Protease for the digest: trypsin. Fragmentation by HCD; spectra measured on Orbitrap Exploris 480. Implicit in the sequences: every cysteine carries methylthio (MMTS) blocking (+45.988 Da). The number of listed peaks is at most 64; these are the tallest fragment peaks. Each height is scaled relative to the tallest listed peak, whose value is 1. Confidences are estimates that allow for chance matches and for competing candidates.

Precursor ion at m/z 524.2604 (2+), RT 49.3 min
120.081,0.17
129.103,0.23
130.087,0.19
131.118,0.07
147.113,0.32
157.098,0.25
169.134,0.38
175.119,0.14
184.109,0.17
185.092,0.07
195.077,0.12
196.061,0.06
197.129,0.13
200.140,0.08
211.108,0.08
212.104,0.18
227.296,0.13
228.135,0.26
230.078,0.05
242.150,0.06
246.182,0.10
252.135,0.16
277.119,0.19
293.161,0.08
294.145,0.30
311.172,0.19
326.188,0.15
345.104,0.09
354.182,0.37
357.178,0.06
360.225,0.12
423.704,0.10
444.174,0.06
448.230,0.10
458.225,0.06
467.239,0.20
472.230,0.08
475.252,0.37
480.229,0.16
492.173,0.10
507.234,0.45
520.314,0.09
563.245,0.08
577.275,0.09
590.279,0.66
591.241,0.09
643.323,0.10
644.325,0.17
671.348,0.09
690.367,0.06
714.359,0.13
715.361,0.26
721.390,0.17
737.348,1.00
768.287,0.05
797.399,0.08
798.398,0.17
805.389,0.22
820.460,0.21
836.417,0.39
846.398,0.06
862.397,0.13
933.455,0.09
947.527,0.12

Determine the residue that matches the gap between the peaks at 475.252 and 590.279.
It works out to 115.027, which fits aspartate (D) (residue mass 115.027).

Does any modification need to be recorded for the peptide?
None to report.

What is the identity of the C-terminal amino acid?
Lysine, K.

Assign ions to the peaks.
{"y1": 147.113, "y2": 246.182, "y3": 360.225, "y4": 475.252, "y5": 590.279, "y6": 737.348, "y7": 836.417, "y8++": 467.239, "b2": 212.104, "b3": 311.172, "y1-H2O": 129.103, "y1-NH3": 130.087, "y4-NH3": 458.225, "b2-NH3": 195.077, "b3-H2O": 293.161, "b3-NH3": 294.145, "a2": 184.109, "internal PV-CO": 169.134, "internal PV": 197.129, "internal DN": 230.078, "internal DDN": 345.104, "internal DDNV": 444.174, "internal FDDN": 492.173, "imm. F": 120.081}

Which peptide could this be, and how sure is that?
#1 NPVFDDNVK | 99%

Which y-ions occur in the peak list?
y1, y2, y3, y4, y5, y6, y7 and y8.